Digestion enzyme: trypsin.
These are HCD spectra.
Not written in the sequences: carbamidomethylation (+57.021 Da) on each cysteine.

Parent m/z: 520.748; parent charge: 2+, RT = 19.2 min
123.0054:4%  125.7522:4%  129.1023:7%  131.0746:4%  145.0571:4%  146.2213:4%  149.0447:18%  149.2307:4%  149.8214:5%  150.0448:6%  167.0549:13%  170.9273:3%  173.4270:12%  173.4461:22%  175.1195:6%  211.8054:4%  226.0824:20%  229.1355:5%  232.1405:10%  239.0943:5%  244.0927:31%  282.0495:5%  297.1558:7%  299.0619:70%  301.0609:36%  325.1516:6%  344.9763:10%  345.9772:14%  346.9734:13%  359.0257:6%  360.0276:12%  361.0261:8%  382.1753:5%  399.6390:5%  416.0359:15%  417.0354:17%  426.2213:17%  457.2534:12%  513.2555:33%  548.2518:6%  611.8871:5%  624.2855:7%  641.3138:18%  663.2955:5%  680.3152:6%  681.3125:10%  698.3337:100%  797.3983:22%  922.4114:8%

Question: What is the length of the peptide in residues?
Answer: A total of 10 residues.

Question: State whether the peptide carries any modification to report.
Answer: No modifications to list.

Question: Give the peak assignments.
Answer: 175.12 [y1], 226.08 [b2-H2O], 232.14 [y2], 244.09 [b2], 325.15 [b3-H2O], 382.18 [b4-H2O], 426.22 [y4], 513.26 [y5], 624.29 [y6-NH3], 641.31 [y6], 680.32 [y7-H2O], 681.31 [y7-NH3], 698.33 [y7], 797.40 [y8]

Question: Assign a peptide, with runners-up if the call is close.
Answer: ENVGQSGHGR (confidence 0.99)

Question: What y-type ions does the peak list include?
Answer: y1, y2, y4, y5, y6, y7 and y8.